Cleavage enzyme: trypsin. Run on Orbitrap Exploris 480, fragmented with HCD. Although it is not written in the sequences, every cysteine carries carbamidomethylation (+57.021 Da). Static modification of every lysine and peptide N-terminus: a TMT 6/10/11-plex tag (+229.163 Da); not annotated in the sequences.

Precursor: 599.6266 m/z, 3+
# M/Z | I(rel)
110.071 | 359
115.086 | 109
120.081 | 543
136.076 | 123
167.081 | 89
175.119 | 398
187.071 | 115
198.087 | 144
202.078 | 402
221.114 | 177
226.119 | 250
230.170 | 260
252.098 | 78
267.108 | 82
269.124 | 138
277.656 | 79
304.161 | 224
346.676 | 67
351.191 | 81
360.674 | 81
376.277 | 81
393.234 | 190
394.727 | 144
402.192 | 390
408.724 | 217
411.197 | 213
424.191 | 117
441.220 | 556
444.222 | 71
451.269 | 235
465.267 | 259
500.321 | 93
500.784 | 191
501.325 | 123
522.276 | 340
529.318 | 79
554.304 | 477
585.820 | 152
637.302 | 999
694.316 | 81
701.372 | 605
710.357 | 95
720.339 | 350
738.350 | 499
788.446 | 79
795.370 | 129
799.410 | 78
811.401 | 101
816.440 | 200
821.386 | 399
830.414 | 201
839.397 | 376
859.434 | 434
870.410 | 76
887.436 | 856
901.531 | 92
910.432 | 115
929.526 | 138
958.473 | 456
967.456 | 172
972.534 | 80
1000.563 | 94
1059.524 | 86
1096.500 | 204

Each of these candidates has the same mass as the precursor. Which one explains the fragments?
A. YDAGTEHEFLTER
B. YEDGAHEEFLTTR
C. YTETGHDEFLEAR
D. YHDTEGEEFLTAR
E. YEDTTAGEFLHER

E, that is, YEDTTAGEFLHER. How many b and y ions match? 3 for A, 5 for B, 2 for C, 2 for D and 21 for E.

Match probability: 99%
Fragment ions: {"110.071": "imm H", "120.081": "imm F", "136.076": "imm Y", "175.119": "y1", "187.071": "internal GE", "221.114": "y3(2+)", "230.170": "cleaved tag", "267.108": "internal HE", "277.656": "y4(2+)", "304.161": "y2", "351.191": "y5(2+)", "393.234": "b1", "424.191": "y3-NH3", "441.220": "y3", "444.222": "y7(2+)", "522.276": "b2", "554.304": "y4", "637.302": "b3", "694.316": "y12-NH3(2+)", "701.372": "y5", "710.357": "a4", "720.339": "b4-H2O", "738.350": "b4", "811.401": "a5", "821.386": "b5-H2O", "830.414": "y6", "839.397": "b5", "870.410": "y7-NH3", "887.436": "y7", "910.432": "b6", "958.473": "y8", "967.456": "b7", "1059.524": "y9", "1096.500": "b8"}